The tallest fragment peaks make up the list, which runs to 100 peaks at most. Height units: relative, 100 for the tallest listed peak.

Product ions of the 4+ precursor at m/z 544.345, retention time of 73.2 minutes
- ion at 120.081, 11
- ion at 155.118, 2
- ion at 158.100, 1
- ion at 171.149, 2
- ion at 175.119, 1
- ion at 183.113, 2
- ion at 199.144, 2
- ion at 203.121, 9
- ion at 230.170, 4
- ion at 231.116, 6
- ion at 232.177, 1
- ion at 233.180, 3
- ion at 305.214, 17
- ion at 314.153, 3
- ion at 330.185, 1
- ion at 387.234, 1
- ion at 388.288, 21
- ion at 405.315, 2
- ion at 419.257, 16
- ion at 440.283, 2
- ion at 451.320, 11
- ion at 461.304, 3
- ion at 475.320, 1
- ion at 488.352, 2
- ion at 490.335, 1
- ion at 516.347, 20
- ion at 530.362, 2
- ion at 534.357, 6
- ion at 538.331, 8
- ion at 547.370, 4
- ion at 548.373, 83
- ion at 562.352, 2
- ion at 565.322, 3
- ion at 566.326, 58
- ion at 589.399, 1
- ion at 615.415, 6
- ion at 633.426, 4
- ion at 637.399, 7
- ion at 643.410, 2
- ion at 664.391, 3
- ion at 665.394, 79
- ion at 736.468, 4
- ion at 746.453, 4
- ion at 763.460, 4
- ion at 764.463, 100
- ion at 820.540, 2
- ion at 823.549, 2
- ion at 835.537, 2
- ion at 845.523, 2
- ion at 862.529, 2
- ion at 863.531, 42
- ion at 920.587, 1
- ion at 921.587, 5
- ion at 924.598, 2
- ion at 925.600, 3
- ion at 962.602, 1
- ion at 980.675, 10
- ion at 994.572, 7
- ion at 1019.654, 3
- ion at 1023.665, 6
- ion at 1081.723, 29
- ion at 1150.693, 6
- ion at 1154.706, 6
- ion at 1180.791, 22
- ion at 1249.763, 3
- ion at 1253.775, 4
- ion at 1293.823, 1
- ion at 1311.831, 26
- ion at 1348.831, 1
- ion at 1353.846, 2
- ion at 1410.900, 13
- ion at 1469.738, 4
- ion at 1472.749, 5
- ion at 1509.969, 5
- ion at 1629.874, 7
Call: [TMTpro]-NFVVVMVTK[TMTpro]PK[TMTpro] (confidence 99%)
PTMs: a TMTpro tag on the N-terminus, a TMTpro tag on K9 and a TMTpro tag on K11; Calculated mass: 2173.3479 Da; Intensity explained: 82%; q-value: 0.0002; Protein's organism: Rattus norvegicus; Order not fixed by the main ion series: none
Interpreted peaks: b4 = 764.46; y2 = 548.37; b3 = 665.39; b2 = 566.33; b5 = 863.53; y4 = 1081.72; y6 = 1311.83; y5 = 1180.79; TK[TMTpro]-H2O internal = 516.35; tag ion = 305.21; b1 = 419.26; y7 = 1410.90; imm F = 120.08; y1 = 451.32; y3 = 980.68; VM-CO internal = 203.12; a2 = 538.33; a3 = 637.40; b6 = 994.57; TK[TMTpro] internal = 534.36; VM internal = 231.12; VTK[TMTpro]-H2O internal = 615.42; y8 = 1509.97; a4 = 736.47; b4-H2O = 746.45; VTK[TMTpro] internal = 633.43; VV internal = 199.14; VV-CO internal = 171.15; y2-H2O = 530.36; a5 = 835.54; b5-H2O = 845.52; b10^2 = 862.53; VVM internal = 330.19; y6-H2O = 1293.82

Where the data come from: Sample organism: Rattus norvegicus. Experimental condition: material: hippocampus; time: aged (70 weeks old at start); tmt mix: ethanol gavage and water gavage rats; fraction: 6. Protease: trypsin. Mass spectrometer: Q Exactive HF.